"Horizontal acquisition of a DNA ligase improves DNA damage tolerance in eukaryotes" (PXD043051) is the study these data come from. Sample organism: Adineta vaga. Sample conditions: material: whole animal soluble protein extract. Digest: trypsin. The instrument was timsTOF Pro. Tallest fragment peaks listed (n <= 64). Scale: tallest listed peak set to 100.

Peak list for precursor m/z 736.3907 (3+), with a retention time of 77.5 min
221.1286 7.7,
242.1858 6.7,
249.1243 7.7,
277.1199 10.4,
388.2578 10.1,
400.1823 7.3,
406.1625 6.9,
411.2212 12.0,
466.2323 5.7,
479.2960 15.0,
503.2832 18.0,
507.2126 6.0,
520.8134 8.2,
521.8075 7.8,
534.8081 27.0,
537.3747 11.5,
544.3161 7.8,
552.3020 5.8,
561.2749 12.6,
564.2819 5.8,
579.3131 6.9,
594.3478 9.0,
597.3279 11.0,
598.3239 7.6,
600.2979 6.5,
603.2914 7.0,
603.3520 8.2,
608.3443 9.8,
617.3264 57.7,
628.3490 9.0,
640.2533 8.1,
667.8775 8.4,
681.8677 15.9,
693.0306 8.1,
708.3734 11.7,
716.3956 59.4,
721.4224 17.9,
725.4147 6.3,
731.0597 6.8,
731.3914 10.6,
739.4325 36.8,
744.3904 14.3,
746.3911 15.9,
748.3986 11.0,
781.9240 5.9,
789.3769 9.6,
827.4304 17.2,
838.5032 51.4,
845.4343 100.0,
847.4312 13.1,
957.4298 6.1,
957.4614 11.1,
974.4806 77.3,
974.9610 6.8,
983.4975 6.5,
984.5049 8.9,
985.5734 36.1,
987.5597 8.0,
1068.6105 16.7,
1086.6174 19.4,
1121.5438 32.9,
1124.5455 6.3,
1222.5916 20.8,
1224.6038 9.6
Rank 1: IKPVVDSVFTFEEVNN[Deamidated]ALGK
Est. probability: 0.95
Modified residues: deamidation on N16
Molecular formula: C101H159N23O32
Explained intensity: 74%
Bond coverage: 12 of 19
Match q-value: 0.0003
Precursor neutral mass: 2206.150 Da
Stretches of unproven order: I1-K2, P3-V5, D6-S7, A17-K20
Matched peaks:
* 221.1286 = int(FT-28)
* 242.1858 = b2
* 249.1243 = int(FT)
* 277.1199 = int(FE)
* 388.2578 = y4
* 400.1823 = int(VNN[Deamidated]A)
* 406.1625 = int(FEE)
* 411.2212 = int(PVVD)
* 503.2832 = y5
* 534.8081 = b10-18^2
* 537.3747 = b5
* 561.2749 = y10^2
* 597.3279 = int(PVVDSV)
* 600.2979 = y6-17
* 603.2914 = y11-17^2
* 608.3443 = b11-18^2
* 617.3264 = y6
* 681.8677 = b12^2
* 716.3956 = y7
* 721.4224 = b7-18
* 739.4325 = b7
* 746.3911 = b13^2
* 827.4304 = y8-18
* 838.5032 = b8
* 845.4343 = y8
* 957.4614 = y9-17
* 974.4806 = y9
* 983.4975 = y18^2
* 985.5734 = b9
* 1068.6105 = b10-18
* 1086.6174 = b10
* 1121.5438 = y10
* 1222.5916 = y11